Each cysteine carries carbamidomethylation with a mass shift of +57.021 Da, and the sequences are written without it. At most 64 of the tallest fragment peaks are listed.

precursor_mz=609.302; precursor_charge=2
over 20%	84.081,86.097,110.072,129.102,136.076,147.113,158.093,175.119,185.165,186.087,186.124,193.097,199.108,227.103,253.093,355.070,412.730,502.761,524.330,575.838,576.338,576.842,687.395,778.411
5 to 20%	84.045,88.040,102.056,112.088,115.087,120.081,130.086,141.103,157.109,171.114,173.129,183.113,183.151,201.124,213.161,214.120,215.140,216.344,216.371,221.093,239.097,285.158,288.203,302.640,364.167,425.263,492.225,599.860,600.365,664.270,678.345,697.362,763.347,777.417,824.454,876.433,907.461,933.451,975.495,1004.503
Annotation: 175.119 (y1); 288.203 (y2); 425.263 (y3); 524.330 (y4); 687.395 (y5); 824.454 (y6); 412.730 (y6++); 221.093 (b2); 157.109 (y1-H2O); 158.093 (y1-NH3); 193.097 (a2); 86.097 (immonium L/I); 88.040 (immonium D); 110.072 (immonium H); 112.088 (immonium R-NH3); 136.076 (immonium Y)
Proposed sequence: GYGDHYVHLR with an M+1 precursor
Conf.: 85%
Calculated monoisotopic mass: 1215.5785 Da; Intensity explained: 35%; Residues whose order the peaks leave open: G1-Y2, G3-D4

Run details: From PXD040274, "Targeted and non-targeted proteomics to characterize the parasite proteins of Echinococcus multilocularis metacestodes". Sample organism: Echinococcus multilocularis. Experimental condition: material: metacestode vesicle tissue; method: nanoLC C18, Q Exactive, data-dependent label-free. Proteolytic enzyme: trypsin. Ion dissociation was performed by HCD.